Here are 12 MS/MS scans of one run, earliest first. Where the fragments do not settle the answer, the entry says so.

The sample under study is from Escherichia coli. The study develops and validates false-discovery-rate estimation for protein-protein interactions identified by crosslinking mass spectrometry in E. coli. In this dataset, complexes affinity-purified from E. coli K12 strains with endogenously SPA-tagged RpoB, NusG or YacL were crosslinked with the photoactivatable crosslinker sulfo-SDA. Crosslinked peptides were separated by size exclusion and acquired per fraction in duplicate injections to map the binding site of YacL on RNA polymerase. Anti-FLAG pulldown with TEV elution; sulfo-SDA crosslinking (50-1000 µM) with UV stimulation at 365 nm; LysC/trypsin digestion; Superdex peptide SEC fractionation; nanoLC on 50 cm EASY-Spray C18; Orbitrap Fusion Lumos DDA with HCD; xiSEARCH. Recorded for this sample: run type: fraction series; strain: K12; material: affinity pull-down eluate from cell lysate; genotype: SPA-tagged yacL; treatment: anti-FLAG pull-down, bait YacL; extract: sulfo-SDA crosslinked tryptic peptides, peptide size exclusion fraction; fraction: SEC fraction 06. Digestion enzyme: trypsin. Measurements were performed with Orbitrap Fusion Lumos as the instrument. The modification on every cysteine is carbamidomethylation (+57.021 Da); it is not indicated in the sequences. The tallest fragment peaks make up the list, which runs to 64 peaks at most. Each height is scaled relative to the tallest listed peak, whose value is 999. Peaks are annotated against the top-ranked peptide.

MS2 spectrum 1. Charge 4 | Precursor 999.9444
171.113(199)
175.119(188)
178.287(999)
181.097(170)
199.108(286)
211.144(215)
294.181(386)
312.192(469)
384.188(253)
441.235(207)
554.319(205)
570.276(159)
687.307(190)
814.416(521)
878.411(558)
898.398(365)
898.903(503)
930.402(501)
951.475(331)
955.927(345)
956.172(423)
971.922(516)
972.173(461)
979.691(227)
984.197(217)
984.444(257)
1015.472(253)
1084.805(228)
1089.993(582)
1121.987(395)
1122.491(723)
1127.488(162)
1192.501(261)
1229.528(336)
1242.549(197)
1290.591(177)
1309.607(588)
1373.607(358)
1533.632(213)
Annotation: y1+ (175.119), y8+ (878.411), y9+ (1015.472), y12+ (1373.607), y12++ (687.307), y13+ (1533.632), y16++ (930.402), y20++ (1121.987), b2+ (211.144), b3+ (312.192), b5+ (554.319), y8-CH4SO+ (814.416), y9-CH4SO+ (951.475), y12-CH4SO+ (1309.607), y16-CH4SO++ (898.398), y20-CH4SO++ (1089.993), b3-H2O+ (294.181), internal PGTQ (384.188), internal PTLE (441.235), internal PTLEE (570.276), y16-CH4SO++ isotope (898.903), y20++ isotope (1122.491)
Best match: IPTLEECDVCHGSGAKPGTQPQTCPTCHGSGQVQM(+15.99)R, 0.90

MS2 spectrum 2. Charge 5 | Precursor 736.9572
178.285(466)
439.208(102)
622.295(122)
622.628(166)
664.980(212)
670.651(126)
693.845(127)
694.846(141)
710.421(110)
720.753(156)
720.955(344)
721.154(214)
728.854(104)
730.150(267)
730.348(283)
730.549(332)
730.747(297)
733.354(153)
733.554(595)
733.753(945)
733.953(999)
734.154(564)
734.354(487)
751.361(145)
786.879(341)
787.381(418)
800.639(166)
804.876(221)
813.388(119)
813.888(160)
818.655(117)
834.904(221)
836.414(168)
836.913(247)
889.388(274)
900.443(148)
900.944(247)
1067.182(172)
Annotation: y8+ (889.388), y12++ (693.845), y13++ (751.361), y14++ (786.879), y15++ (836.414), y16++ (900.443), b14++ (813.388), b17+++ (670.651), b14-NH3++ (804.876), prec-H2O^5 (733.354), prec-NH3^5 (733.554), prec-NH3^5 isotope (733.753), prec-NH3^5 2nd isotope (733.953), prec-NH3^5 3rd isotope (734.154), y14++ isotope (787.381), b14++ isotope (813.888), y15++ isotope (836.913), y16++ isotope (900.944)
Best match: QAFHDASFM(+15.99)LRPAHQQQVADILRDPEASENDK, 0.60

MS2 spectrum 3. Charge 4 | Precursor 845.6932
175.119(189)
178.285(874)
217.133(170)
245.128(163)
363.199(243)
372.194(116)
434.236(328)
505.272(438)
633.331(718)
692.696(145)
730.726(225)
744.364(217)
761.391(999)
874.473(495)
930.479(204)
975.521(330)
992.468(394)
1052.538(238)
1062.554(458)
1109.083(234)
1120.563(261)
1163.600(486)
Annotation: y1+ (175.119), y3+ (363.199), y4+ (434.236), y5+ (505.272), y6+ (633.331), y7+ (761.391), y8+ (874.473), y9+ (975.521), y10+ (1062.554), y11+ (1163.600), b8+ (992.468), b9+ (1120.563), b17++ (930.479), b19++ (1052.538), b20++ (1109.083), y7-NH3+ (744.364), y7-H2O++ (372.194), internal PF-CO (217.133), internal PF (245.128)
Best match: YSVLEREDKPTTSKPGAPFITSTLQQAASTR, 0.90

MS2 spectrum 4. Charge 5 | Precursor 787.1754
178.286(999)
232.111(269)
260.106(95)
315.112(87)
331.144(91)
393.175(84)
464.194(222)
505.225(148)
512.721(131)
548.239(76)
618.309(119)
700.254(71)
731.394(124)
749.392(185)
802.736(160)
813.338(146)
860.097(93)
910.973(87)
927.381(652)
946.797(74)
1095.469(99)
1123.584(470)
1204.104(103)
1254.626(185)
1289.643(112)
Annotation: y4+ (505.225), y5+ (618.309), y6+ (731.394), y15++ (910.973), y20++ (1123.584), y20+++ (749.392), y21+++ (802.736), y23++ (1289.643), y23+++ (860.097), b5+ (700.254), b6+ (813.338), b7+ (927.381), b7++ (464.194), b8++ (512.721), b9+ (1095.469), b9++ (548.239), internal CV-CO (232.111), internal CV (260.106), internal ACV (331.144)
Best match: LCEHCLNPACVATCPSGAIYKREEDGIVLIDQDK, 0.90

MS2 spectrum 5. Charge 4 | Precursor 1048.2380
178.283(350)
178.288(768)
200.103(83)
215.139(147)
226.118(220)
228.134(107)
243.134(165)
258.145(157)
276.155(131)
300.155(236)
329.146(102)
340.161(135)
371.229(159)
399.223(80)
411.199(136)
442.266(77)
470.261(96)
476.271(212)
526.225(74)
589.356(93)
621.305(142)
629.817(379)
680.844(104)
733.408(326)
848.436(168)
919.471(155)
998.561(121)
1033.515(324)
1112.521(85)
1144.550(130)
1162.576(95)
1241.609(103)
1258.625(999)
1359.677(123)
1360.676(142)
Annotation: y2+ (276.155), y4+ (476.271), y5+ (589.356), y7+ (733.408), y8+ (848.436), y9+ (919.471), y10+ (1033.515), y12+ (1258.625), y12++ (629.817), y13+ (1359.677), b2+ (243.134), b3+ (300.155), b4+ (399.223), b5+ (470.261), y2-H2O+ (258.145), y3-H2O+ (371.229), y11-NH3+ (1144.550), y12-NH3+ (1241.609), y12-NH3++ (621.305), a2+ (215.139), a5+ (442.266), internal AQ (200.103), internal PQ (226.118), internal LN (228.134), internal AQE (329.146), internal PQN (340.161), internal PQNA (411.199), internal PQNAD (526.225), y13+ isotope (1360.676)
Best match: LEGVAQESSNGWNNAGTGHSALMELNYTPQNADGSISIEK, 0.90

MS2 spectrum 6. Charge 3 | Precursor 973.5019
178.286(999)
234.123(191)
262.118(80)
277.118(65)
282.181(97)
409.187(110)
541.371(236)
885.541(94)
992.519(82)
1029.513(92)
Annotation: y5+ (541.371), y9+ (885.541), y19++ (992.519), b2+ (262.118), b3+ (409.187), a2+ (234.123), internal IPA (282.181)
Best match: NFFEQLGVPTHLSDYGLDGSSIPALLK, 0.60

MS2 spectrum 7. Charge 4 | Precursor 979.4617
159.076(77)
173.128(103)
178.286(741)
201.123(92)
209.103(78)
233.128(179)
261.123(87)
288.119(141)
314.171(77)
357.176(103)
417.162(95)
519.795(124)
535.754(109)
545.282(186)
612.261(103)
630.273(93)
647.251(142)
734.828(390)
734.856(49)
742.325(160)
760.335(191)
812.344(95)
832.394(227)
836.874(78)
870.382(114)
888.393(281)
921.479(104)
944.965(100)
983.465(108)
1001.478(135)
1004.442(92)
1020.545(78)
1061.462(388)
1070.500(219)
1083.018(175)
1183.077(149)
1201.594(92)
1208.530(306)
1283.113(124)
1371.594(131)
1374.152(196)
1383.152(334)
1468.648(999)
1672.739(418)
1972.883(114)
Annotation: y4+ (545.282), y7+ (832.394), y9+ (1004.442), y10+ (1061.462), y11+ (1208.530), y12+ (1371.594), y13+ (1468.648), y13++ (734.828), y15+ (1672.739), y15++ (836.874), b2+ (159.076), b3+ (288.119), b4+ (417.162), b6+ (647.251), b7+ (760.335), b8+ (888.393), b9+ (1001.478), b11+ (1201.594), b7-H2O+ (742.325), b8-H2O+ (870.382), b9-H2O+ (983.465), b10-H2O+ (1070.500), internal LS-CO (173.128), internal LS (201.123), internal PY-CO (233.128), internal PY (261.123), internal EIA (314.171), internal AEVG (357.176)
Best match: TGEETELQLSLLGSQDEIAEVGFPYFGGDGTEHFNK, 0.90

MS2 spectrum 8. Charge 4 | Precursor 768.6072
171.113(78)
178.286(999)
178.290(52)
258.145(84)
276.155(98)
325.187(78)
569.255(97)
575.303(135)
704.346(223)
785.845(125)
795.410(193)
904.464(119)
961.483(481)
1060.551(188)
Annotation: y2+ (276.155), y5+ (575.303), y6+ (704.346), y8+ (904.464), y9+ (961.483), y10+ (1060.551), b2+ (171.113), b14++ (785.845), y2-H2O+ (258.145)
Best match: GIMEGEYDHLPEQAFYMVGSIEEAVEK, 0.90

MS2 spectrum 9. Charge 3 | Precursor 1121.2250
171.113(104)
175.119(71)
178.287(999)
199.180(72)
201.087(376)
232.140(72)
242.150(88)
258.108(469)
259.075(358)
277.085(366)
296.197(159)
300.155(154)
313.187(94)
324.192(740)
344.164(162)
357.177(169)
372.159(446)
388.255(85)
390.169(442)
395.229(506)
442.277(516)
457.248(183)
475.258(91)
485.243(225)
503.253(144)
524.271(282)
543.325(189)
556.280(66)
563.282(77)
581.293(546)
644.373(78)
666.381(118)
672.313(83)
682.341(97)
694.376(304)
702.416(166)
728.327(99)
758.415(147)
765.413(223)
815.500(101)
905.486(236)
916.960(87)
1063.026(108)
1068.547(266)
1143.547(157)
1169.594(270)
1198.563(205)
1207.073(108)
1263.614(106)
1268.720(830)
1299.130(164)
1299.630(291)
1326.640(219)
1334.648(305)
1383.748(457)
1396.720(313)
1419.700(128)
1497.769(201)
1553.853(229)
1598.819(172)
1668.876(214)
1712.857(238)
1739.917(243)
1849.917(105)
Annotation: y1+ (175.119), y2+ (232.140), y4+ (442.277), y5+ (543.325), y6+ (644.373), y7+ (758.415), y8+ (905.486), y9+ (1068.547), y10+ (1169.594), y13+ (1396.720), y14+ (1497.769), y15+ (1598.819), y16+ (1712.857), y17+ (1849.917), y20++ (1063.026), y22++ (1207.073), y23++ (1263.614), y24++ (1299.130), y25++ (1334.648), y27++ (1419.700), b3+ (324.192), b4+ (395.229), b5+ (524.271), b6+ (581.293), b7+ (694.376), b8+ (765.413), y22-NH3++ (1198.563), b6-H2O+ (563.282), a3+ (296.197), a7+ (666.381), internal VA (171.113), internal AE (201.087), internal IQ (242.150), internal AEG (258.108), internal VAE (300.155), internal AIQ (313.187), internal VAEG (357.177), y24++ isotope (1299.630)
Best match: (-17.03)-QLVAEGIAAIQCGAFHNTTGGLTYFNTTPLGR, 0.99

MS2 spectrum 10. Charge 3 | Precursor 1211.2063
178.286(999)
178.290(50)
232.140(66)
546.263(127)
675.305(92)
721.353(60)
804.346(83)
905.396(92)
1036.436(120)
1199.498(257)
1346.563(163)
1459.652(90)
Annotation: y2+ (232.140), y5+ (546.263), y6+ (675.305), y7+ (804.346), y8+ (905.396), y9+ (1036.436), y10+ (1199.498), y11+ (1346.563), y12+ (1459.652)
Best match: AALNADCDGQAGLQELAGNATMLFYMTEEGQEGR, 0.90

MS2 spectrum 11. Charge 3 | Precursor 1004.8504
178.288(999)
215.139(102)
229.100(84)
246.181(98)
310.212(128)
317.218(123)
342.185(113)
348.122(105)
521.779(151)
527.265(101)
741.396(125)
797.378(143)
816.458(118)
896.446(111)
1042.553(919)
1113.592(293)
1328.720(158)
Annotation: y2+ (246.181), y3+ (317.218), y8+ (816.458), y10+ (1042.553), y10++ (521.779), y11+ (1113.592), b5+ (527.265), internal LT (215.139), internal PM (229.100), internal PML (342.185), internal AEM(+15.99) (348.122)
Best match: GQPMLNTAIDAAEM(+15.99)ILTLAPETNGQVAVK, 0.55; GQPM(+15.99)LNTAIDAAEMILTLAPETNGQVAVK, 0.05

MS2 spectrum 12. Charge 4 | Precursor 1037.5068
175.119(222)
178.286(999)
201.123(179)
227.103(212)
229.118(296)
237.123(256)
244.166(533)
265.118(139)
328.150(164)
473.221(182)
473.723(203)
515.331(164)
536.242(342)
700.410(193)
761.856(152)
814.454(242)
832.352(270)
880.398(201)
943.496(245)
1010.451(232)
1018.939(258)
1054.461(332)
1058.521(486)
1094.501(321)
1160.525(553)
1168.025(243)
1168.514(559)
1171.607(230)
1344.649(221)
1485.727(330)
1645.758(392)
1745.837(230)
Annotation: y1+ (175.119), y4+ (515.331), y6+ (700.410), y7+ (814.454), y8+ (943.496), y9+ (1058.521), y10+ (1171.607), y13+ (1485.727), y14+ (1645.758), b7+ (832.352), b11+ (1160.525), b13+ (1344.649), internal PET (328.150)
Best match: NEQM(+15.99)AELLSGALAPETLAESFIAVCGEQLDENGQNLIR, 0.90